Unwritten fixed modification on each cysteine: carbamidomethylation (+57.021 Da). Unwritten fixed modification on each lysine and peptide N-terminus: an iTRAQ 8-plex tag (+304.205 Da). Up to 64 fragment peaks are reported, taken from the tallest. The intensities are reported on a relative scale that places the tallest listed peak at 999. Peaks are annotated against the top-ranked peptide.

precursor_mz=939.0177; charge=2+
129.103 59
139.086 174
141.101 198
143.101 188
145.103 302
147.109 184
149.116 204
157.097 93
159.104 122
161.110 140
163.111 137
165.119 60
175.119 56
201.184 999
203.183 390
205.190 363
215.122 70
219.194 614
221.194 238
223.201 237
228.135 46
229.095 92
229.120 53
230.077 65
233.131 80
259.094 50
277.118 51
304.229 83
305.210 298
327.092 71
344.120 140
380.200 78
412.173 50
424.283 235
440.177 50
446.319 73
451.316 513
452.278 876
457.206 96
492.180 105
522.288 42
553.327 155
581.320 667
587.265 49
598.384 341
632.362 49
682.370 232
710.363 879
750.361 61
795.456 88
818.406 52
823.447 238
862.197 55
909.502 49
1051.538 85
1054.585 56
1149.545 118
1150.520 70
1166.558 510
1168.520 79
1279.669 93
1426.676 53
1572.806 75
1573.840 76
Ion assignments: 228.135 (internal LN), 230.077 (internal ND), 305.210 (whole tag), 344.120 (internal NND), 424.283 (a1), 451.316 (y1), 452.278 (b1), 553.327 (a2), 581.320 (b2), 598.384 (y2), 682.370 (a3), 710.363 (b3), 795.456 (a4), 823.447 (b4), 1051.538 (b6), 1054.585 (y6), 1166.558 (b7)
Call: FEELNNDLFK
P(correct): 99%
Chemical formula: C72[13C]14H133N19[15N]2O25; Calculated monoisotopic mass: 1876.0192 Da; Error: +0.9 ppm; Explained intensity: 45%; Backbone bonds with an ion: 8 of 9; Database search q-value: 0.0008; Source protein: BiP (Q41074); Species: Phaeodactylum tricornutum; Neutral mass: 1876.021 Da; Order taken from the database: none

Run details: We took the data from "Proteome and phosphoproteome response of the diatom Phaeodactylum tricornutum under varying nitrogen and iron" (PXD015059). In terms of species, the sample is from Phaeodactylum tricornutum. Sample conditions: material: cells. Enzymatic digestion was performed using trypsin. Instrument used: LTQ Orbitrap Velos.